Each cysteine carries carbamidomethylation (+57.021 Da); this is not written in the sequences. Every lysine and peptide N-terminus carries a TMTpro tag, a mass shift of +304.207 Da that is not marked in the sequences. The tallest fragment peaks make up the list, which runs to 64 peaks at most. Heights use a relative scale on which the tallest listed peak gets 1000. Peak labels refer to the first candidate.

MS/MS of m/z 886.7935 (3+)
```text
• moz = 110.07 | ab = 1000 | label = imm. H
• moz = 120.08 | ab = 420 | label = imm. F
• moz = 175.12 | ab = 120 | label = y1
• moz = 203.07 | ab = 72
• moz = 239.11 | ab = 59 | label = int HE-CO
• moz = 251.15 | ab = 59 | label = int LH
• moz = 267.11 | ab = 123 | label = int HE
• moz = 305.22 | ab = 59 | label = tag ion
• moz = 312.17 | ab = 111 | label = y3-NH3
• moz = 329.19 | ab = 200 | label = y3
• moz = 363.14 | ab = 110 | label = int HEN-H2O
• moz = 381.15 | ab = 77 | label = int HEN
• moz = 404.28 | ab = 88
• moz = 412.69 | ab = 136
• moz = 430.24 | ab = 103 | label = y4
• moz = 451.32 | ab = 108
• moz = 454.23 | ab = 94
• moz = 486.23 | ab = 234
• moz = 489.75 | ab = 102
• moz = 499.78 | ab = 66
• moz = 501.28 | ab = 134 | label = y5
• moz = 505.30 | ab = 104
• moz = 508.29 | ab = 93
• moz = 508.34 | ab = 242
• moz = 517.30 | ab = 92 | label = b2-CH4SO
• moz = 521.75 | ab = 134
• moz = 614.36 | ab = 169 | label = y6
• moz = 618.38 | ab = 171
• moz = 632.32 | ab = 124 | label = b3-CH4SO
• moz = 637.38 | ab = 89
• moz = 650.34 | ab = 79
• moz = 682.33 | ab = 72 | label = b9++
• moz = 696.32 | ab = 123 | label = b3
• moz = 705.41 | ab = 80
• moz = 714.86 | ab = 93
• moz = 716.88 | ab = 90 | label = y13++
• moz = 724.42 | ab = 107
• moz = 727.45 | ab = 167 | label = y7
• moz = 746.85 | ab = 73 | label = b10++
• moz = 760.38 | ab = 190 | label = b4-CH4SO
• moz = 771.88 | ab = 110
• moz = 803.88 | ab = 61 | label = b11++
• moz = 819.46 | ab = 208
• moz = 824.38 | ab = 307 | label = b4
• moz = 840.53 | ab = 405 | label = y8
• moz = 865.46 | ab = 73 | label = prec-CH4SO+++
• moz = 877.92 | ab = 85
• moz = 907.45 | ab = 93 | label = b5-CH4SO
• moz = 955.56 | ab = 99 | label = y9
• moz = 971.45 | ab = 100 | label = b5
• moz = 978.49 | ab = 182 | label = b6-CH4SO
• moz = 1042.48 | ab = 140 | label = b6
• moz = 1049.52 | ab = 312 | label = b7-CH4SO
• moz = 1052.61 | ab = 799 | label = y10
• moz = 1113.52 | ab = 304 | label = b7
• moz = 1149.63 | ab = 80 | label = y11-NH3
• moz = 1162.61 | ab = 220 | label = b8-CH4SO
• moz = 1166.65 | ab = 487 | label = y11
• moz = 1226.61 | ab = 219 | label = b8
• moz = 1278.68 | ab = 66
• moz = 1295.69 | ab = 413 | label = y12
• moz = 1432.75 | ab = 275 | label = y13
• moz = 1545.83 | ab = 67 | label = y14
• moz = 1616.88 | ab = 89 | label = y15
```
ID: M(+15.99)EDQFAALHENPDIIIATPGR [99%]
Formula: C110[13C]7H185N29[15N]2O37S
Calculated mass: 2657.3444 Da
Matched intensity: 77%
Bond coverage: 17 of 20
Source protein: ATP-dependent RNA helicase DDX54 (DDX54, Q8TDD1)
Organism: Homo sapiens
Precursor neutral mass: 2657.359 Da
Order not shown by the fragments: M1-D3, P19-G20
Apparently also in the isolation window: EALSNLTALTSDSDTDSSSDSDSDTSEGK (4+), giving y1 451.32, b2 505.30, y2 508.34, b3 618.38, y3 637.38, b4 705.41, y4 724.42, b5 819.46

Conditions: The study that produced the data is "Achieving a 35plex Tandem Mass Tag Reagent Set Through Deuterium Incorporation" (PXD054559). In terms of species, the sample is from Homo sapiens. The proteins were cleaved with trypsin. Fragmentation was carried out by HCD.